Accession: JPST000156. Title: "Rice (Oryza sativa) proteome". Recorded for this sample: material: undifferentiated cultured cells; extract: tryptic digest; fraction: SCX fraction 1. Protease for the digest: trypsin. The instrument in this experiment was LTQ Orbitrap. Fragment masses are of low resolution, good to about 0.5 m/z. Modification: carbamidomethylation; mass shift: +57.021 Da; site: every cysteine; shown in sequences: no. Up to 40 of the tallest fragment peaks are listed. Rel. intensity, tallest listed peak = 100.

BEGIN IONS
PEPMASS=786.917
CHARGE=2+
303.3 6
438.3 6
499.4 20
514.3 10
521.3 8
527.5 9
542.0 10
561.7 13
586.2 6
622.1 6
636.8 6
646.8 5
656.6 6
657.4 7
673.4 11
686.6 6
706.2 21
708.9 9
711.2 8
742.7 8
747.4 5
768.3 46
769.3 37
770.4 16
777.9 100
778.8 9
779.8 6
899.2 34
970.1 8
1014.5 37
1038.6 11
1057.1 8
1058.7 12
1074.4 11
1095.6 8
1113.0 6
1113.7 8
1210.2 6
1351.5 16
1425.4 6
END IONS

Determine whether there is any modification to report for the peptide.
No.

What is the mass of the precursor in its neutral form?
With 1.00728 as the proton mass, (m/z − 1.00728) × 2 = 1571.819 Da.

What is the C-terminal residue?
The residue is lysine (K).

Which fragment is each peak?
777.9 is parent-H2O²⁺, 1014.5 is y(10), 899.2 is y(9), 499.4 is y(5), 1351.5 is b(13)-H2O, 1074.4 is b(10), 542.0 is b(5)-NH3, 1113.7 is y(11), 1095.6 is y(11)-H2O, 586.2 is y(6), 303.3 is y(3)

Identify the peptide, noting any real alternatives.
QPAYVDLEASPVVGK
Chance of being right: 99%

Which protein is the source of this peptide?
YbaK/aminoacyl-tRNA synthetase-associated domain-containing protein (OsJ_08514, B9F3F2), residues 158 to 172 (not unique: other genes encoding it, 1).

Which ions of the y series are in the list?
y3, y5, y6, y9, y10 and y11.

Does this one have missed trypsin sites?
No missed cleavages.